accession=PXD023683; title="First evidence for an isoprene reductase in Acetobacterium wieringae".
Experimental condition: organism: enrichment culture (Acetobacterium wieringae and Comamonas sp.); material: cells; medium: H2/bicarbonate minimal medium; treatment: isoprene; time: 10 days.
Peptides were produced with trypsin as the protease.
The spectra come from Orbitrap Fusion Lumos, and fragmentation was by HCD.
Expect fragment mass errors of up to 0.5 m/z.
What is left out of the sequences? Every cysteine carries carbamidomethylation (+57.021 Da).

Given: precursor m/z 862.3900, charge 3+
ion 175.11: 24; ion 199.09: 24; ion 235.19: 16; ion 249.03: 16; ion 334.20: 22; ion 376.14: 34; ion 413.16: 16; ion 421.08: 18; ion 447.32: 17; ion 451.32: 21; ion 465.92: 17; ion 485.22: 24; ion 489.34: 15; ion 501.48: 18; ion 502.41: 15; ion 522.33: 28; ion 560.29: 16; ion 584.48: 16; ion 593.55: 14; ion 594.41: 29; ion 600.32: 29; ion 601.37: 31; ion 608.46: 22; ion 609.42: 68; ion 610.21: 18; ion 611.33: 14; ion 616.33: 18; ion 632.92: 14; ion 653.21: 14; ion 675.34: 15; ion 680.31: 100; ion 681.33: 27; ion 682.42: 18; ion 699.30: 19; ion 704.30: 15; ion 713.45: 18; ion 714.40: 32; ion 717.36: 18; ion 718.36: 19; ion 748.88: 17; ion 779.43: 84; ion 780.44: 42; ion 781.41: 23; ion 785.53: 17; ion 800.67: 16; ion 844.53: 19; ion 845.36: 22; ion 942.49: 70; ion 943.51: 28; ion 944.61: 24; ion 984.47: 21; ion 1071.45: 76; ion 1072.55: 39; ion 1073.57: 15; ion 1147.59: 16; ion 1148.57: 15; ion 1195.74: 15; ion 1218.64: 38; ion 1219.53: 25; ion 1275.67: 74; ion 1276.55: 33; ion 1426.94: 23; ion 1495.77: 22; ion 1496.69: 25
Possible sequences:
1. EILM[Oxidation]DVGSSAAGYGFEYVASTMDR - 99%
Modified residues: oxidation on M4; Calculated mass: 2584.1462 Da; Explained intensity: 55%; Bond coverage: 13 of 23; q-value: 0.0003; Observed mass: 2584.148 Da
Peaks accounted for: y1 175.11; b4-H2O 485.22; y4 522.33; b5-H2O 600.32; y5 609.42; b14-H2O^2 675.34; y6 680.31; y6+i 681.33; b6-H2O 699.30; b6 717.36; y7 779.43; y7+i 780.44; y8 942.49; y8+i 943.51; y19^2 984.47; y9 1071.45; y9+i 1072.55; b12 1147.59; y10 1218.64; y10+i 1219.53; y11 1275.67; y11+i 1276.55; y13 1495.77; b15-H2O 1496.69